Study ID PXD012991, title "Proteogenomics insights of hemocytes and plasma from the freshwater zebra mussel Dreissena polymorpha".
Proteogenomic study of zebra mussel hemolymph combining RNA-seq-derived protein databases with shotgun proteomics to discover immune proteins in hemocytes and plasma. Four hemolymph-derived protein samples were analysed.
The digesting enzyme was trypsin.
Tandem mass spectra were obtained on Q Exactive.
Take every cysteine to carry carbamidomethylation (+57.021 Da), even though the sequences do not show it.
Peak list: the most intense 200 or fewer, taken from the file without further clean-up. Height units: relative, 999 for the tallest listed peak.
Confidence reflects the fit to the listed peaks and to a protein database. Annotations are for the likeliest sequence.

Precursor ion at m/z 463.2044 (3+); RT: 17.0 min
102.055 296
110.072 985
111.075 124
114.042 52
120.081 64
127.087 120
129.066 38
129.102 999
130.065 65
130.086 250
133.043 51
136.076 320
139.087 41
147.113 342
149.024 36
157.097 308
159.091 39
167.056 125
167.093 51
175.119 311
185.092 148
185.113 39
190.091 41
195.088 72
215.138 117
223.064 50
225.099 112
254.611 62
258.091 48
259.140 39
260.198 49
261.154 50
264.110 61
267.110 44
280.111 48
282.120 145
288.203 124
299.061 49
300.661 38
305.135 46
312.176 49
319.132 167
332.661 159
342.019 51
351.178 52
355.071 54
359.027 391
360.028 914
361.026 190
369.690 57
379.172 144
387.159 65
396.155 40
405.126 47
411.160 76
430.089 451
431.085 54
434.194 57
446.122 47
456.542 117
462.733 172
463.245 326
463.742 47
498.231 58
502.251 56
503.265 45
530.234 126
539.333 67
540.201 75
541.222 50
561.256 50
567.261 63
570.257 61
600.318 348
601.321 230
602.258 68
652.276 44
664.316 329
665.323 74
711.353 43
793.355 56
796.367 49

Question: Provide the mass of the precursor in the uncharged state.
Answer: Evaluating 3 × (m/z − 1.00728) gives 1386.591 Da.

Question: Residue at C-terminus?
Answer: The residue is lysine (K).

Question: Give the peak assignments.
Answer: 102.055 is Imm-E; 110.072 is Imm-H; 111.075 is Imm-H isotope; 129.102 is y1-H2O; 130.086 is y1-NH3; 133.043 is Imm-C(cam); 147.113 is y1; 157.097 is a2; 185.092 is b2; 260.198 is y2; 264.110 is internal-SGH-H2O; 282.120 is internal-SGH; 300.661 is y5-CH4SO++; 332.661 is y5++; 379.172 is internal-PSGH; 405.126 is internal-PCM[Oxidation]; 411.160 is internal-SGHE; 434.194 is y11+++; 498.231 is y8-CH4SO++; 503.265 is y4-CH4SO; 530.234 is y8++; 567.261 is y4; 570.257 is y10-CH4SO++; 600.318 is y5-CH4SO; 601.321 is y5-CH4SO isotope; 602.258 is y10++; 664.316 is y5; 665.323 is y5 isotope; 793.355 is y6

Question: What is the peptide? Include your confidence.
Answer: SPSGHEEPCM[Oxidation]LK
Assignment confidence: 0.99